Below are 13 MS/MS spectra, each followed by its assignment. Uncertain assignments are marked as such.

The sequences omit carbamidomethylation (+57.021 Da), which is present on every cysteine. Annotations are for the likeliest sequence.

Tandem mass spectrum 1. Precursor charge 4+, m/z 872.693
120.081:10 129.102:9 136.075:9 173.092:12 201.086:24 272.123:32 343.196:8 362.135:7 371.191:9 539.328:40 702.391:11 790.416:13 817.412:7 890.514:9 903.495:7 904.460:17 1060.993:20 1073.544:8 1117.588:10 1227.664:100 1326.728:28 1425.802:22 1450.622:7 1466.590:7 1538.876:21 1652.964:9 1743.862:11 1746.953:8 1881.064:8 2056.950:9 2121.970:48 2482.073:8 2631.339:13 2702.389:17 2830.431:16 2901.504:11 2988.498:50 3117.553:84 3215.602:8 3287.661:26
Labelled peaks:
mz,ion
1227.664,y12
1326.728,y13 +V
1425.802,y14 +V
1538.876,y15 +I
890.514,y18^2+ +GAL
1881.064,y19 +T
2631.339,y25
2702.389,y26 +A
2830.431,y27 +Q
2901.504,y28 +A
2988.498,y29 +S
3117.553,y30 +E
3287.661,y32 +AV
201.086,b2 +AE
272.123,b3 +A
371.191,b4 +V
173.092,a2
343.196,a4
120.081,immonium F
Putative peptide: AEAVESAQAGDRCDFTGALIVVPDVSKLSTPGAR
Match confidence: good, 90%
Runners-up: none
Mods: only the fixed ones | Calculated monoisotopic mass: 3486.7413 Da | Protein: DNA replication licensing factor MCM6 (Mcm6, P97311) | Neutral mass: 3486.743 Da

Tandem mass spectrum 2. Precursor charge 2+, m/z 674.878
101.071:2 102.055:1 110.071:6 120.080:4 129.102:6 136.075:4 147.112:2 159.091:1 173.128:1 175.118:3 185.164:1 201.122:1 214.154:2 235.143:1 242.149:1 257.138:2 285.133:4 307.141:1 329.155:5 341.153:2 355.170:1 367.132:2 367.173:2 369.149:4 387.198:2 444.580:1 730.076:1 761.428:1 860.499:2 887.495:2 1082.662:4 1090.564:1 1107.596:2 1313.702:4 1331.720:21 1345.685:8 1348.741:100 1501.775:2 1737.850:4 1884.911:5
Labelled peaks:
mz,ion
175.118,y1 +R
1107.596,y8
242.149,b2 +QI
1090.564,y8-NH3
101.071,a1
214.154,a2
1348.741,parent
136.075,immonium Y
159.091,immonium W
Putative peptide: QINWTVLYRR
Match confidence: tentative, 60%
Runners-up: none
Neutral mass: 1347.741 Da

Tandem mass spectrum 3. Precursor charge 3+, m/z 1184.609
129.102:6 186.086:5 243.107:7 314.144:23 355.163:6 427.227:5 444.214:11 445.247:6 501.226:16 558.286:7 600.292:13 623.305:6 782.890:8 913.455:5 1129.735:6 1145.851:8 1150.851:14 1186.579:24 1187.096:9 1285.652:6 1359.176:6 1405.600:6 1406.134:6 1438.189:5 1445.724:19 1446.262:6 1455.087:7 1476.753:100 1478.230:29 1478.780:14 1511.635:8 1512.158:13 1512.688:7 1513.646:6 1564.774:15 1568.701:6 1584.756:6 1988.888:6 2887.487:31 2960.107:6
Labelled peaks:
mz,ion
1476.753,y27^2+
501.226,b5
600.292,b6 +V
129.102,y1-H2O
355.163,internal PEQ
Putative peptide: SLNADVPEQLITPLVSLGHISM[+15.9949]LAPDQFASPM[+15.9949]K
Match confidence: tentative, 60%
Runners-up: none
Neutral mass: 3550.805 Da

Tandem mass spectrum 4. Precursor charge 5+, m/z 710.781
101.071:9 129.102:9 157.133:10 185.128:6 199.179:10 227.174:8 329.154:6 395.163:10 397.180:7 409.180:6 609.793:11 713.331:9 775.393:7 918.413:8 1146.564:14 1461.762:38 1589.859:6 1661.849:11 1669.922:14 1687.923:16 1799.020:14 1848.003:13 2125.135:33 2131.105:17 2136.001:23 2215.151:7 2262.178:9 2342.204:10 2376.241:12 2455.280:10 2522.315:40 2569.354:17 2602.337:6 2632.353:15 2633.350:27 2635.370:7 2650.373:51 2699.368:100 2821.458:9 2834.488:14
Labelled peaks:
mz,ion
2342.204,y20
2455.280,y21 +L
2602.337,y22 +M[+15.9949]
2699.368,y23 +P
129.102,y1-H2O
2635.370,y23-CH4SO
1661.849,y29-NH3^2+
101.071,immonium Q
Putative peptide: IPALLNTQPM[+15.9949]LQLEYTATDRHPQALKDVQTK
Match confidence: tentative, 60%
Runners-up: none
Neutral mass: 3548.869 Da

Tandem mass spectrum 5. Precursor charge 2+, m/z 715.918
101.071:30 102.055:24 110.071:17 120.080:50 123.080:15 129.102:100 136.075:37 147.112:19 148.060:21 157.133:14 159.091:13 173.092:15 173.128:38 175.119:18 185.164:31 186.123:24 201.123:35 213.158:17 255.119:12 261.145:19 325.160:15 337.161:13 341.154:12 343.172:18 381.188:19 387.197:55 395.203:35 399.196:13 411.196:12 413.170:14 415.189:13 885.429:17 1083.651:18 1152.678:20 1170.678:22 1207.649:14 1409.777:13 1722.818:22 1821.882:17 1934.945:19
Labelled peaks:
mz,ion
148.060,y1 +E
261.145,y2 +L
213.158,b2 +VL
1083.651,b9
1170.678,b10 +S
1152.678,b10-H2O
185.164,a2
101.071,immonium Q
102.055,immonium E
Putative peptide: VLKQLLM[+15.9949]LQSLE
Match confidence: good, 90%
Runners-up: none
Mods: oxidation on M7 | Calculated monoisotopic mass: 1429.8214 Da | Neutral mass: 1429.821 Da

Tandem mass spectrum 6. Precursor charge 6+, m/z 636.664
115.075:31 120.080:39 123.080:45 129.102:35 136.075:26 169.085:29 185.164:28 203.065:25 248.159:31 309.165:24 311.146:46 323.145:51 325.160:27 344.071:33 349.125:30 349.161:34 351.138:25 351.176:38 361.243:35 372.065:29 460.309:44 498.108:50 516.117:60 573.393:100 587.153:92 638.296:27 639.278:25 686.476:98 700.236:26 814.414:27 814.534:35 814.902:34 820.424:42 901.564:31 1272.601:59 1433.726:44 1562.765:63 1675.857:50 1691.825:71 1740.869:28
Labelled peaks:
mz,ion
1433.726,y12
1562.765,y13 +E
1675.857,y14 +L
814.414,b15^2+
1740.869,b16 +I
1691.825,b31-NH3^2+
185.164,a2
120.080,immonium F
Putative peptide: IVKPNGEKPDEFESGISQALLELEM[+15.9949]NSDLKAQLR
Match confidence: tentative, 60%
Runners-up: none
Neutral mass: 3813.940 Da

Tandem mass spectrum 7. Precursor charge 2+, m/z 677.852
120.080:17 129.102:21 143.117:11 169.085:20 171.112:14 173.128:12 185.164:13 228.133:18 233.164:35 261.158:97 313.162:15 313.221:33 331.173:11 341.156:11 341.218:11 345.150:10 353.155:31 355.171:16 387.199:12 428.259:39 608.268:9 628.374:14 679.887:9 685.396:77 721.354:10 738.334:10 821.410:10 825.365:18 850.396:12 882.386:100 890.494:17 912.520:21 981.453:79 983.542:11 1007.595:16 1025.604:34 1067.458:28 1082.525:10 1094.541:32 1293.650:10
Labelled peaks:
mz,ion
738.334,y7
825.365,y8 +S
882.386,y9 +G
981.453,y10 +V
1094.541,y11 +I
261.158,b2 +LF
233.164,a2
120.080,immonium F
Putative peptide: LFIVGSNSSSSTR
Match confidence: good, 90%
Runners-up: none
Mods: none | Calculated monoisotopic mass: 1353.6888 Da | Protein: Glutamate--cysteine ligase regulatory subunit (Gclm, O09172) | Neutral mass: 1353.689 Da

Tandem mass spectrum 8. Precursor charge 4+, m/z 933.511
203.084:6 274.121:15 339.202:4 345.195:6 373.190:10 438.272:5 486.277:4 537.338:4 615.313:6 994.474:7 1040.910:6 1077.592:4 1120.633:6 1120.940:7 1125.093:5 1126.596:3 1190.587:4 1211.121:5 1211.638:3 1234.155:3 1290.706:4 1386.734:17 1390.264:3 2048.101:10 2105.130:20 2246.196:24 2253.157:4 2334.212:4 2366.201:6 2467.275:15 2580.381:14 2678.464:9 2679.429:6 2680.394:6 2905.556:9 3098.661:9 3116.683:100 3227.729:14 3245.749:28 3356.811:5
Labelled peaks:
mz,ion
1386.734,y12
2105.130,y19
1126.596,y20^2+ +F
2467.275,y22 +TN
1234.155,y22^2+
2580.381,y23 +I
1290.706,y23^2+
2679.429,y24 +V
3116.683,y28
3245.749,y29 +E
203.084,b2 +AM
274.121,b3 +A
373.190,b4 +V
486.277,b5 +L
615.313,b6 +E
3098.661,y28-H2O
3227.729,y29-H2O
345.195,a4
339.202,internal PLQ
438.272,internal PLQV
537.338,internal PLQVV
Putative peptide: AMAVLEPLQVVITNFPAPKPLDIRVPNFPADETK
Match confidence: good, 90%
Runners-up: none
Mods: none | Calculated monoisotopic mass: 3730.0168 Da | Protein: Glutamine--tRNA ligase (Qars1, Q8BML9) | Neutral mass: 3730.015 Da

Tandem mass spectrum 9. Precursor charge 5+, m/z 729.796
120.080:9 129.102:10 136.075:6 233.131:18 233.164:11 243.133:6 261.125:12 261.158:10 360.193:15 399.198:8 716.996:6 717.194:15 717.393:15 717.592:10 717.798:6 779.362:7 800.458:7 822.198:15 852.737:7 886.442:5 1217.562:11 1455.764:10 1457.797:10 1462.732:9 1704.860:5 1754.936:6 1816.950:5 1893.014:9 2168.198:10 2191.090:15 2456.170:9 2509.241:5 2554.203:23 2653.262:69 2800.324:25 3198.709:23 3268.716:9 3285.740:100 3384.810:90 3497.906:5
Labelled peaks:
mz,ion
1816.950,y16
3198.709,y30
3285.740,y31 +S
3384.810,y32 +V
3497.906,y33 +L
261.125,b2 +M[+15.9949]L
360.193,b3 +V
129.102,y1-H2O
3268.716,y31-NH3
233.131,a2
716.996,parent-CH4SO^5+
717.194,parent-CH4SO^5+ 13C
717.393,parent-CH4SO^5+ 13C2
717.592,parent-CH4SO^5+ 13C3
Putative peptide: M[+15.9949]LVSGAGDIKLTKDGNVLLHEMQIQHPTASLIAK
Match confidence: tentative, 45%
Runners-up: M[+15.9949]LVSGAGDIKLTKDGNVLLHEMQIQHPTASIIAK - speculative, 15%
Neutral mass: 3643.944 Da

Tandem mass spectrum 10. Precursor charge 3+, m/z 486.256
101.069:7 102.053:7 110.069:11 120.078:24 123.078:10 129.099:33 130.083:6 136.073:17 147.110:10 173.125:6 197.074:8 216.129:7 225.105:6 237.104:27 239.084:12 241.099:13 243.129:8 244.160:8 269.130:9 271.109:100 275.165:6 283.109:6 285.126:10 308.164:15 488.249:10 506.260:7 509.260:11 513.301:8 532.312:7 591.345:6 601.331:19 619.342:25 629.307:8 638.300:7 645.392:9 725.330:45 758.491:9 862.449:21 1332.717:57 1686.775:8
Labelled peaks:
mz,ion
532.312,y4
619.342,y5 +S
725.330,b6
601.331,y5-H2O
862.449,y7-NH3
120.078,immonium F
Putative peptide: KSFSQM[+15.9949]ISEKQK
Match confidence: good, 90%
Runners-up: none
Mods: oxidation on M6 | Calculated monoisotopic mass: 1455.7392 Da | Protein: Unconventional myosin-IXb (MYO9B, Q13459) | Neutral mass: 1455.746 Da

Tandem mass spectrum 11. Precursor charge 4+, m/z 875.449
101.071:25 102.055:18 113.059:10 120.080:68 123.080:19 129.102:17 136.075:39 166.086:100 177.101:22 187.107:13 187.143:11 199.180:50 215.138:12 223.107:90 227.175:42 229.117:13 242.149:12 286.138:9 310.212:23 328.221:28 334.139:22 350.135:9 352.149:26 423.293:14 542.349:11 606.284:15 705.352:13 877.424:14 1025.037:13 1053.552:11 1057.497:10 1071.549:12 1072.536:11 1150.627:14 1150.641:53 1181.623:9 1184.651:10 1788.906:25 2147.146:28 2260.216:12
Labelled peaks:
mz,ion
166.086,y1 +F
223.107,y2 +G
352.149,y3 +E
227.175,b2 +II
328.221,b3 +T
542.349,b5 +IT
1184.651,b11
1788.906,b16
334.139,y3-H2O
310.212,b3-H2O
423.293,b4-H2O
1053.552,b10-H2O
199.180,a2
187.107,internal SV
187.143,internal IT-CO
215.138,internal IT
229.117,internal VE
242.149,internal QI
286.138,internal ADV
350.135,internal YAD
101.071,immonium Q
102.055,immonium E
120.080,immonium F
136.075,immonium Y
Putative peptide: IITITGTQDQIQNAQYLLQNSVKQYADVEGF
Match confidence: good, 90%
Runners-up: none
Mods: none | Calculated monoisotopic mass: 3497.7678 Da | Neutral mass: 3497.767 Da

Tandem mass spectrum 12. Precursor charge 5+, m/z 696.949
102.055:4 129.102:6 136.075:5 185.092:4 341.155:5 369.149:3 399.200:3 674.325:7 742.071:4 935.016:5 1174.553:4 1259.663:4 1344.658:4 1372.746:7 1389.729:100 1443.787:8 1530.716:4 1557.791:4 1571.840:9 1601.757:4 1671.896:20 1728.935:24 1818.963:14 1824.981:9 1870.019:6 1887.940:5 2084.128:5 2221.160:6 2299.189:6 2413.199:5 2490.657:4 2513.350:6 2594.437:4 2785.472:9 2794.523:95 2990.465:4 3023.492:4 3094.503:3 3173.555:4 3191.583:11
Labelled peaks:
mz,ion
1259.663,y10
1372.746,y11 +L
1443.787,y12 +A
1571.840,y13 +Q
935.016,y16^2+ +PSL
3023.492,y27
3094.503,y28 +A
3191.583,y29 +P
3173.555,y29-H2O
185.092,b2-H2O
102.055,immonium E
Putative peptide: TTSPATDAGHVQETSEPSLQALESRQDDILKR
Match confidence: good, 90%
Runners-up: none
Mods: none | Calculated monoisotopic mass: 3479.7128 Da | Protein: Aminoacyl tRNA synthase complex-interacting multifunctional protein 2 (Aimp2, Q8R010) | Neutral mass: 3479.709 Da

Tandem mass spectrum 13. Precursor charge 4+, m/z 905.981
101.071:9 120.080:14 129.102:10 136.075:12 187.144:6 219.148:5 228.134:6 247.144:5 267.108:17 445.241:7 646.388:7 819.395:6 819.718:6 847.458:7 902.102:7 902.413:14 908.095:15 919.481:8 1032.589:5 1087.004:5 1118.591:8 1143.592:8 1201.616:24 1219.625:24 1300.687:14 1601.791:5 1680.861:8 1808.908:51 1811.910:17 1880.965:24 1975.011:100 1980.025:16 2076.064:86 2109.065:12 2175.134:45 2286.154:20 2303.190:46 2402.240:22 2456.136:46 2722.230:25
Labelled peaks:
mz,ion
847.458,y7
1032.589,y9 +GK
1975.011,y17
2076.064,y18 +T
2175.134,y19 +V
2303.190,y20 +Q
2402.240,y21 +V
646.388,b6
919.481,b9 +SGE
1118.591,b11 +AQ
1219.625,b12 +T
2286.154,y20-NH3
1143.592,y20-NH3^2+
1300.687,b13-H2O
219.148,internal FV-CO
228.134,internal VQ
247.144,internal FV
445.241,internal PVFT
101.071,immonium Q
120.080,immonium F
136.075,immonium Y
Putative peptide: AAYKIVSGEAQTVQVTPENLQDFVGKPVFTVER
Match confidence: good, 90%
Runners-up: none
Mods: none | Calculated monoisotopic mass: 3619.8886 Da | Protein: Lon protease homolog, mitochondrial (Lonp1, Q8CGK3) | Neutral mass: 3619.895 Da

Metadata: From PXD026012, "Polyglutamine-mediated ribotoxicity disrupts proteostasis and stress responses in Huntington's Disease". Organisms in this study: Homo sapiens and Mus musculus. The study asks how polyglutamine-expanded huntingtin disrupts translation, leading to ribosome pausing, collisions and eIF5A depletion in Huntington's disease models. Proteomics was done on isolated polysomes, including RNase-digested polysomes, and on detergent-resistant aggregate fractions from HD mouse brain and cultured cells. The digestion used trypsin. Fragment peaks have been charge-reduced to 1+ wherever their charge could be determined.